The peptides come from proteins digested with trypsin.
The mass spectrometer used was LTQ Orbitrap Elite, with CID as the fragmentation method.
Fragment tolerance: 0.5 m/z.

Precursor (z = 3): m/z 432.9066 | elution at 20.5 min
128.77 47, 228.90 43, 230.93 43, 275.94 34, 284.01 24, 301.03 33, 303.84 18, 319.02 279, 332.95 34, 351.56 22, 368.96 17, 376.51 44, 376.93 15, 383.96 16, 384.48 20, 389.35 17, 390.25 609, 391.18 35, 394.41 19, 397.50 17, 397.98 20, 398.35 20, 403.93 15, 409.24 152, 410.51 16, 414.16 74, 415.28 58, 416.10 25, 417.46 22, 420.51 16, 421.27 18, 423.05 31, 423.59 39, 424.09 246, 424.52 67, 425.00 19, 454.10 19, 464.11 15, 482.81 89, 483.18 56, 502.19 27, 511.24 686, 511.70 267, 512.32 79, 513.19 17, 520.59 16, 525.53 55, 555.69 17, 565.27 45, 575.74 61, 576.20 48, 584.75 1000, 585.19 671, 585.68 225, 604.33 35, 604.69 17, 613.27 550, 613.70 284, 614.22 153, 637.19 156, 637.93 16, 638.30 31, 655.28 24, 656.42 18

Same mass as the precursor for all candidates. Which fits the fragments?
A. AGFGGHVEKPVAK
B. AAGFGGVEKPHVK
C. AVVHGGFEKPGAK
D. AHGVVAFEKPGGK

(A)

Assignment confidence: confident, 99%
Interpreted peaks: 414.16: y4, 482.81: y9^2, 511.24: y10^2, 584.75: y11^2, 613.27: y12^2, 409.24: y12^3, 275.94: b3, 332.95: b4, 390.25: b5 or y11^3